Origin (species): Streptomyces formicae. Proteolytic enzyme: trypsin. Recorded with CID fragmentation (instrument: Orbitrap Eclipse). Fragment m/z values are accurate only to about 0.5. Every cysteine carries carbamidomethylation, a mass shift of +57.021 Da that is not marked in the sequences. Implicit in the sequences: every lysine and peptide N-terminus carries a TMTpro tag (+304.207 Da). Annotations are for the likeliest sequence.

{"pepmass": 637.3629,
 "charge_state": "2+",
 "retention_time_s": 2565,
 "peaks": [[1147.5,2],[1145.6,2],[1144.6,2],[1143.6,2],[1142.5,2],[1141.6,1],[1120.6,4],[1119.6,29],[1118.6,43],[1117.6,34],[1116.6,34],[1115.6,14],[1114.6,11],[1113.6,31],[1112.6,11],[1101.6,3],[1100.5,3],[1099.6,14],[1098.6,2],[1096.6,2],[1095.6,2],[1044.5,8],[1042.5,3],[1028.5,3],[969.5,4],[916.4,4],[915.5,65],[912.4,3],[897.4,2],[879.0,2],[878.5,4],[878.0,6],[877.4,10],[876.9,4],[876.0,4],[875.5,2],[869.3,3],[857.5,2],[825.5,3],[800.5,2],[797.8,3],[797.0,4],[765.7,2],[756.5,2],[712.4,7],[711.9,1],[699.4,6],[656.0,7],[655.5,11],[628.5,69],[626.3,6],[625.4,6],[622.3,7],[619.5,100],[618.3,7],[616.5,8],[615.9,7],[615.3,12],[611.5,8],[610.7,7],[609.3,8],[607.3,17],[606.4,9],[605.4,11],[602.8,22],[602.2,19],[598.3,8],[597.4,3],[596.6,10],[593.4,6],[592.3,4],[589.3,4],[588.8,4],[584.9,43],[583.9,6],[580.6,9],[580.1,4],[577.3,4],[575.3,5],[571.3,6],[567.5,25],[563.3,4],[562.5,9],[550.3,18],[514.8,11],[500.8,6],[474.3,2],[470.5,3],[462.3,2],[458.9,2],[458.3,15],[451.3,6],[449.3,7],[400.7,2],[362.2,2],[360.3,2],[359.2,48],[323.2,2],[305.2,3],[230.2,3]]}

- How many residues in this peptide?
  Length: 9 residues.

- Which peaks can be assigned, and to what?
  359.2  y3 +IAR
575.3  y5 +TD
712.4  y6 +H
825.5  y7 +L
912.4  y8 +S
362.2  b1 +G
449.3  b2 +S
562.5  b3 +L
699.4  b4 +H
800.5  b5 +T
915.5  b6 +D
458.3  b6^2
1028.5  b7 +I
514.8  b7^2
1099.6  b8 +A
550.3  b8^2
897.4  b6-H2O
628.5  precursor-H2O^2
360.3  y3 M+1
563.3  b3 M+1
916.4  b6 M+1
1100.5  b8 M+1

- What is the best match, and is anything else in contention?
  GSLHTDIAR (99%)

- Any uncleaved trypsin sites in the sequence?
  It has none.

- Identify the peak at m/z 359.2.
  The ion observed at m/z 359.2 is y3. It represents the last 3 residues (IAR), charge 1+.

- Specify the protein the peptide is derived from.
  Putative dipeptidase (KY5_3220c, A0A291Q9J8), residues 46 to 54.